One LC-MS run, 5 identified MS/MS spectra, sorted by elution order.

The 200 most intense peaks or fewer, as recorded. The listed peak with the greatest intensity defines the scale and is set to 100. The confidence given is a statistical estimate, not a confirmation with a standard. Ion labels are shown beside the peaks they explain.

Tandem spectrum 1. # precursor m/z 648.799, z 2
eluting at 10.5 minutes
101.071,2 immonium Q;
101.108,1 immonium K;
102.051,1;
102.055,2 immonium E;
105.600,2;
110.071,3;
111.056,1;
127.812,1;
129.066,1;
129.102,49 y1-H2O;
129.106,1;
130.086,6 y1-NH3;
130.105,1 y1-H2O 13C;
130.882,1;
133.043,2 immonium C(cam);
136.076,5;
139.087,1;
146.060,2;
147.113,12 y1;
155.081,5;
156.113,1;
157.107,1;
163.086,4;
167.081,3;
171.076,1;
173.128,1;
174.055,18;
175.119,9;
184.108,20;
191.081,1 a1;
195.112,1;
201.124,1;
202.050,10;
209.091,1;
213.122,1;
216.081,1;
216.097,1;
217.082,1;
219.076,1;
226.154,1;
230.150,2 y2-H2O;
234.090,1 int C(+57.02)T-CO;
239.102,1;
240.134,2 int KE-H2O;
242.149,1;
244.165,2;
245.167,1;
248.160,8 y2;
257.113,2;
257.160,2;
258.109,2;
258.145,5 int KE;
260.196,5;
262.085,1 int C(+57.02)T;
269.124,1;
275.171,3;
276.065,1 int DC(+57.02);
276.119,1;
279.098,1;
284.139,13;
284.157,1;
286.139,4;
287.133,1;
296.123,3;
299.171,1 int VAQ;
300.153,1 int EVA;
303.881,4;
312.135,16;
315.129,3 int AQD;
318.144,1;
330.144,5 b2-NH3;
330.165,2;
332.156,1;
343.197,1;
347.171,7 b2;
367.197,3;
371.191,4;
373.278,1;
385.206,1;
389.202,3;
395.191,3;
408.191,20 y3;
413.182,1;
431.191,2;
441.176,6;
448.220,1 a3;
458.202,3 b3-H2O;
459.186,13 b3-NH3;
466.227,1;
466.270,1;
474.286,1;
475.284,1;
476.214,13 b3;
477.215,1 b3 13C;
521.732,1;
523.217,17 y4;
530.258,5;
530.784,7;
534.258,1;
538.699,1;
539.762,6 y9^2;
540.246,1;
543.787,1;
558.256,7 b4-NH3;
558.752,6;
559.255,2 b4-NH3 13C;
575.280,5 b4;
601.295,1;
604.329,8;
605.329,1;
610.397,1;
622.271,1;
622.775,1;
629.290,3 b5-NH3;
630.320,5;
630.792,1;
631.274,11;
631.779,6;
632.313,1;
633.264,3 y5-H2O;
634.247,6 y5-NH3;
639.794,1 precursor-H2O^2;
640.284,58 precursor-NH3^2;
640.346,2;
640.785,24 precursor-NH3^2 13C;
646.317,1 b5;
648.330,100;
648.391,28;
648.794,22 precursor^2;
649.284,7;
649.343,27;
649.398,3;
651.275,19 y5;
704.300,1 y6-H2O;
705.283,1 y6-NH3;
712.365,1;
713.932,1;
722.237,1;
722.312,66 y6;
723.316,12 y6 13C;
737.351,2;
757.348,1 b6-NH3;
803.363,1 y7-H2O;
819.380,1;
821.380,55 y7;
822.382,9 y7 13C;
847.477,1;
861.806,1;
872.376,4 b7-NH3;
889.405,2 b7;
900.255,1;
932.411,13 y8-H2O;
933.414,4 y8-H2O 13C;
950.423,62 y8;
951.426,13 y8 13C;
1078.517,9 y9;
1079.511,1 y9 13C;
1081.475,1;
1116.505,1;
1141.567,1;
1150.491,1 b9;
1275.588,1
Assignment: W(+31.99)KEVAQDC(+57.02)TK
Reliability: 0.90
Observed mass: 1295.583 Da

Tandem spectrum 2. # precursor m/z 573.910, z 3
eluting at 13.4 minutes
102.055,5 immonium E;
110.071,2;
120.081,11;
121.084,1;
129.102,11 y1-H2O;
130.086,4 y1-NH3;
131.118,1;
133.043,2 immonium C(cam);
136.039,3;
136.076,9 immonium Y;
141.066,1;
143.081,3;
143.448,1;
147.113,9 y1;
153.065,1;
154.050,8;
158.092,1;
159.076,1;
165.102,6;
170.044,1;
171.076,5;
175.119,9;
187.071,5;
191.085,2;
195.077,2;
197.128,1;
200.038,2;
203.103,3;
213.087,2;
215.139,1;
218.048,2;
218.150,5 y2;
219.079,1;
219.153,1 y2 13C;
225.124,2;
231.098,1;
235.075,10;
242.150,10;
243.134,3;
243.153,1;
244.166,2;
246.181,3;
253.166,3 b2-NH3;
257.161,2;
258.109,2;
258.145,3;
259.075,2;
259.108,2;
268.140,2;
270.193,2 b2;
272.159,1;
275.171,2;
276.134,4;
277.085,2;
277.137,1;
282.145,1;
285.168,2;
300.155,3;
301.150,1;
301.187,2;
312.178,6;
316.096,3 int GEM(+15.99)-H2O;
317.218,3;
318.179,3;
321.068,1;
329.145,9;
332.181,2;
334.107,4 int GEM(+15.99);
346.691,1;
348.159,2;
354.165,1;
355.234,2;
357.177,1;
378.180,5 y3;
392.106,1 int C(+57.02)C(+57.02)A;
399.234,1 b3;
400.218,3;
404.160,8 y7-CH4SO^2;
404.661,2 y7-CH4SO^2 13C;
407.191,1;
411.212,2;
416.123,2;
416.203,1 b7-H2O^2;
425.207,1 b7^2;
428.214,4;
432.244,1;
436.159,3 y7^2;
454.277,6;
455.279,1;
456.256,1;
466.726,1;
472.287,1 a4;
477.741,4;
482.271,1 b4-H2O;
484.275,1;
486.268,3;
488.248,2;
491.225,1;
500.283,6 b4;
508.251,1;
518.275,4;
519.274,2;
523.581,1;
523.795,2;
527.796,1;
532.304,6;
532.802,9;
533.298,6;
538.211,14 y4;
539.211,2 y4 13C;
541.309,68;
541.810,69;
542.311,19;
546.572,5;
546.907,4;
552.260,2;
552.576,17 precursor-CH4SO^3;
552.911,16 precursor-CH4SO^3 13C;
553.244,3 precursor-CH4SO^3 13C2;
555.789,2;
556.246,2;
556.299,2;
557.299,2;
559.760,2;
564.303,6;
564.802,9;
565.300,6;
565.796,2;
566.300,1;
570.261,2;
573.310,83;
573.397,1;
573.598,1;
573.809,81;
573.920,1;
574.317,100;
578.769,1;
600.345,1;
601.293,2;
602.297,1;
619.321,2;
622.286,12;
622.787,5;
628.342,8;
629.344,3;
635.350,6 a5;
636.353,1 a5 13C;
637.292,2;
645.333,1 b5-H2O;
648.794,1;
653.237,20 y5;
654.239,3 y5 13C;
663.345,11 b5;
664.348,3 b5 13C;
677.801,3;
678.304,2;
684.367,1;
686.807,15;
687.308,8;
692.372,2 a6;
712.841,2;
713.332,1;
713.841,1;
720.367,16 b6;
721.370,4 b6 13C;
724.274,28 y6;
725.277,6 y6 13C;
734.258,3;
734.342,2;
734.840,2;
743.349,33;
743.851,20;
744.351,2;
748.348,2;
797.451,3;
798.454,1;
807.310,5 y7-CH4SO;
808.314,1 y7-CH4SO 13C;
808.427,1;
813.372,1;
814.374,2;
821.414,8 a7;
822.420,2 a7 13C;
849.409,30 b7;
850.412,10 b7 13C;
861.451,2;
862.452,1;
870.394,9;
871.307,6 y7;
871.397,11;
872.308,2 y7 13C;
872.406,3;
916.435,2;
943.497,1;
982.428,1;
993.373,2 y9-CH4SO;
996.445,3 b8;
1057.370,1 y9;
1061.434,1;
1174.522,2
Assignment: LRETYGEM(+15.99)ADC(+57.02)C(+57.02)AK
Reliability: 0.99
Observed mass: 1718.708 Da
Peptide ends: one end was not made by the enzyme

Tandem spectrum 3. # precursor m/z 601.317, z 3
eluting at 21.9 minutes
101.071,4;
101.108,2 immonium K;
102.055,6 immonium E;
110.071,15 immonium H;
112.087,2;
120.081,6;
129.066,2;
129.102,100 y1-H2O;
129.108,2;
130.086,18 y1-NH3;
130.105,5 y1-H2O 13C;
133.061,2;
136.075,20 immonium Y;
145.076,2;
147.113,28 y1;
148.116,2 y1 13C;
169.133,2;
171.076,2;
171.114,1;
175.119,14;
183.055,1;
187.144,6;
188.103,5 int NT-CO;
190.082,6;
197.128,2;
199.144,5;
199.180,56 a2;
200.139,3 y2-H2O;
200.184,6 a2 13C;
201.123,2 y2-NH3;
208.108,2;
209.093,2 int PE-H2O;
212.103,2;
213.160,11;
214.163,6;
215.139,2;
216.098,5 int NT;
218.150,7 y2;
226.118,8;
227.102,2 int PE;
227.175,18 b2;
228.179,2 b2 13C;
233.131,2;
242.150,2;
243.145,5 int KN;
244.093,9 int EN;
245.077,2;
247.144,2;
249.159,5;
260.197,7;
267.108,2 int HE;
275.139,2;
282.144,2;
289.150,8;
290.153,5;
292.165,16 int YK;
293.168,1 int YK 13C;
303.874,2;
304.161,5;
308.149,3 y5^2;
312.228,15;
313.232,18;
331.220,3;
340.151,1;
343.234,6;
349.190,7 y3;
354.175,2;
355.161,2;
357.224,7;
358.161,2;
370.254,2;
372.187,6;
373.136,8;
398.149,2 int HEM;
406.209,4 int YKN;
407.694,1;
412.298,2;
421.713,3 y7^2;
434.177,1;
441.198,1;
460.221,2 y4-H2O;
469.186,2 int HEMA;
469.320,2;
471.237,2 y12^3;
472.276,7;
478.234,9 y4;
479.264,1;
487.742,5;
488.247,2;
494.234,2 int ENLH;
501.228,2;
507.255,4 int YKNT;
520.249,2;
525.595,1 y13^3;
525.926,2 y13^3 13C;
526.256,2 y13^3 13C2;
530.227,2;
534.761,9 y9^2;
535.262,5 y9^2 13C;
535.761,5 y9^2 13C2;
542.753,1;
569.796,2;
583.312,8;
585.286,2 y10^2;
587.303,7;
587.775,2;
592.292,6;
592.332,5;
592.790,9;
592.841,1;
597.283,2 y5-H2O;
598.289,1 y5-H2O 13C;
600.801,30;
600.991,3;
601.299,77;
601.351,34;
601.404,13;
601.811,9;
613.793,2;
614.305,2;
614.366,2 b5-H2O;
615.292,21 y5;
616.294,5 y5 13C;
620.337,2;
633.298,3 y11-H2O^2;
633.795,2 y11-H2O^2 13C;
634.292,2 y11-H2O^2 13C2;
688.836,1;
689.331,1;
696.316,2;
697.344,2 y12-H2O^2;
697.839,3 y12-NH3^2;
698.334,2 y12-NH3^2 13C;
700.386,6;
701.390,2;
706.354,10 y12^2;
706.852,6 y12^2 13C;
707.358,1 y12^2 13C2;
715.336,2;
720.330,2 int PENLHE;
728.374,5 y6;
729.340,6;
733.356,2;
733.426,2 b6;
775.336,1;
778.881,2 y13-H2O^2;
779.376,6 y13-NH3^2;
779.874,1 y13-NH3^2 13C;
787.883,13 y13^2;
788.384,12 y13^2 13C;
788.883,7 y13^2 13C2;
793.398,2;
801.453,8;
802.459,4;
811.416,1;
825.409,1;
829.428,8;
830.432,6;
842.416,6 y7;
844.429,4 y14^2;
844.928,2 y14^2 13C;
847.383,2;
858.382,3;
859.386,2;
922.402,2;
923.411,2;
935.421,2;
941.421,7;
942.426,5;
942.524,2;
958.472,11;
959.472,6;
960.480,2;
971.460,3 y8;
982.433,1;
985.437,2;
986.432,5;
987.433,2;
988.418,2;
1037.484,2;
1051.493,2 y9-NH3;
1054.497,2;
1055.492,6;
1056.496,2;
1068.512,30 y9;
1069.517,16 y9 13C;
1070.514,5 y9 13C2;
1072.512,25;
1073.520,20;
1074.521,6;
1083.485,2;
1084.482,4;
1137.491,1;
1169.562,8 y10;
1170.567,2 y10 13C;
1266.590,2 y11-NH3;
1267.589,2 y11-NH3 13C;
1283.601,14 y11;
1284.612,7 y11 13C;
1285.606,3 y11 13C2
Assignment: IIYKNTPENLHEMAK via the M+1 peak
Reliability: 0.99
Observed mass: 1800.929 Da (M+1 peak)

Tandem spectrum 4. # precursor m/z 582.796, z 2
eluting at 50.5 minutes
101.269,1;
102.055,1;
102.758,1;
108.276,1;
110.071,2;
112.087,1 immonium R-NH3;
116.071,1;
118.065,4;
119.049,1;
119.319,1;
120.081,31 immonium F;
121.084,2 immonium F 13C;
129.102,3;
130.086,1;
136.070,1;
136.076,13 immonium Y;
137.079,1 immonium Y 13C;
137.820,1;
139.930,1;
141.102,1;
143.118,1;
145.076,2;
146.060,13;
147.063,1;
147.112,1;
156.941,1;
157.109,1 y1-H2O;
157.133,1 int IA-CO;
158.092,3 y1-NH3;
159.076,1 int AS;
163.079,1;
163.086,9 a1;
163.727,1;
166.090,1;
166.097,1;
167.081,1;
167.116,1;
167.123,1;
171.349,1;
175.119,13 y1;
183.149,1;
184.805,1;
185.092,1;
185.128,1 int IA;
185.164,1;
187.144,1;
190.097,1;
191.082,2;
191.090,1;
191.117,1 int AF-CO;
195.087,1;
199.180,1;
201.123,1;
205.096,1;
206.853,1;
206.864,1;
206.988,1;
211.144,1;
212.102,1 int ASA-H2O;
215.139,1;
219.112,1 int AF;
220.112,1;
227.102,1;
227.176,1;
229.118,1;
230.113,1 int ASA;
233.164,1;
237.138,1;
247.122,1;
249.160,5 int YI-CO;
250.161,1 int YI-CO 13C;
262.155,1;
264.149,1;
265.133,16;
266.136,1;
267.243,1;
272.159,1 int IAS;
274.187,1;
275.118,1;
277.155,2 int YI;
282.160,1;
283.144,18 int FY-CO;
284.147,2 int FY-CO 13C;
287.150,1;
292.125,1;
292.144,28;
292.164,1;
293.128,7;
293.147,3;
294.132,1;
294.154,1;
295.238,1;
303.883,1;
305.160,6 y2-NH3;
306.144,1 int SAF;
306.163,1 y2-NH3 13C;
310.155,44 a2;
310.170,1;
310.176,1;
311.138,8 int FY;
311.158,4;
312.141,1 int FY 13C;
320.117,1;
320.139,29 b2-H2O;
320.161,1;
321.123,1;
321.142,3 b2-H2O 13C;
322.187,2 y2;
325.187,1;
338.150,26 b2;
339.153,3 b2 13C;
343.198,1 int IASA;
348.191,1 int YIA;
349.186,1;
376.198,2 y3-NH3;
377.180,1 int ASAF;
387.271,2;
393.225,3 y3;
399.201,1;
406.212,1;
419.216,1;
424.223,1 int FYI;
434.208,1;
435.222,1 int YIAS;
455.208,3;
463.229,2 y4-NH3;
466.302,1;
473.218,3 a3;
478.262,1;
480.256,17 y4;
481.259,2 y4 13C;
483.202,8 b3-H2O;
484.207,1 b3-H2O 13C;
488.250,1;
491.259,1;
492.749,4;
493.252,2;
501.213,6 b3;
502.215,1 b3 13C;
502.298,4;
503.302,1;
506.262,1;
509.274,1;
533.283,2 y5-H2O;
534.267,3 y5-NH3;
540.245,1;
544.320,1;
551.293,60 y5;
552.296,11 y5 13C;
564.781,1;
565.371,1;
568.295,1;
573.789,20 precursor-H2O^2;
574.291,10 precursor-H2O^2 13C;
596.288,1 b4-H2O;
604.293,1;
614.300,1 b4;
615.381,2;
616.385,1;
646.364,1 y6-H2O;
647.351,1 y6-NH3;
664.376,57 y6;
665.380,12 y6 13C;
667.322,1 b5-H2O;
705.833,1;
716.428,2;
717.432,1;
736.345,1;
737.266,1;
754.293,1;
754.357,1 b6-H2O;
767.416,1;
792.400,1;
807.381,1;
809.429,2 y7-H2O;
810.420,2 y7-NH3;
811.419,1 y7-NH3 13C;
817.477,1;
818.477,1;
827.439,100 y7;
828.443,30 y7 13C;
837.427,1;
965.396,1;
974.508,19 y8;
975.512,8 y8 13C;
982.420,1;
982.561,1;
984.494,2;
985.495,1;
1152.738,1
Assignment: W(+3.99)FYIASAFR
Reliability: 0.90
Observed mass: 1163.577 Da

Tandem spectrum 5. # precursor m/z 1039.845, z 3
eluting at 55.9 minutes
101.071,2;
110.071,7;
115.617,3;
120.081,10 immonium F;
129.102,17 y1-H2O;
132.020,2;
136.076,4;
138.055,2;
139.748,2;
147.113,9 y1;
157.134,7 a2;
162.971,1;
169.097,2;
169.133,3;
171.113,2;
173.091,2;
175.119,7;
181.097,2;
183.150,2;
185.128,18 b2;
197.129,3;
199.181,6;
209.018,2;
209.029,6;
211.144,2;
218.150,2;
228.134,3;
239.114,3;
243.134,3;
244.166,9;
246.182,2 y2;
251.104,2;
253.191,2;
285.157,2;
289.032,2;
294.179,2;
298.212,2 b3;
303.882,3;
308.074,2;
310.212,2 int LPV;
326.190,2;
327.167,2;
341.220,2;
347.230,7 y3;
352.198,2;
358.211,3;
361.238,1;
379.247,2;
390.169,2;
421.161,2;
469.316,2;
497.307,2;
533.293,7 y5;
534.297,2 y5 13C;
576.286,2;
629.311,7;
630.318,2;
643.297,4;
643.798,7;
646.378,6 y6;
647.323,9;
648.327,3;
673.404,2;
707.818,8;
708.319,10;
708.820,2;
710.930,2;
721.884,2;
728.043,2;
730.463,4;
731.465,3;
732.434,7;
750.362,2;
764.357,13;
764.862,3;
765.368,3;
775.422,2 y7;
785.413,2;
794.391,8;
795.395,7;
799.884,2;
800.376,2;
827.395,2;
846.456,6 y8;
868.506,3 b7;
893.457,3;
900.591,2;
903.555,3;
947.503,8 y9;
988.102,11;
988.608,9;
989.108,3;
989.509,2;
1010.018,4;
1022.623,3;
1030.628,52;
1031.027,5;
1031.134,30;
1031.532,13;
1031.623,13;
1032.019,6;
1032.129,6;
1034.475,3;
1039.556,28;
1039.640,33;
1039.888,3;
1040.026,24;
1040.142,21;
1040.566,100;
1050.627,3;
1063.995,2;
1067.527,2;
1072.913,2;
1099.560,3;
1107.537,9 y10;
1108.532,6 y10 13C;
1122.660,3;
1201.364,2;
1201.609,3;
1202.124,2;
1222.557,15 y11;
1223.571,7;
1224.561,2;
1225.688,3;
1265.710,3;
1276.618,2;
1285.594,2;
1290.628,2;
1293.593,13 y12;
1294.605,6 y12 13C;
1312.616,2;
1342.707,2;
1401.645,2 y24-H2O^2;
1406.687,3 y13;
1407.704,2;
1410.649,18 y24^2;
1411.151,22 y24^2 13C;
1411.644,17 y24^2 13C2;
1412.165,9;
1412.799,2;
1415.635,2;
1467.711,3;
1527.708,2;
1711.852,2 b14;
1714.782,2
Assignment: LALPVW(+31.99)RPPDFEEELADC(+57.02)TAELGETVK
Reliability: 0.85
Runners-up: something unlisted - 0.15
Observed mass: 3116.513 Da

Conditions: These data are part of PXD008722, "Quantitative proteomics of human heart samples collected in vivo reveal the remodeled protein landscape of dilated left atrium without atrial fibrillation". Source organism: Homo sapiens. Proteins were proteolysed with trypsin. The mass spectrometer used was Q Exactive, with HCD as the fragmentation method.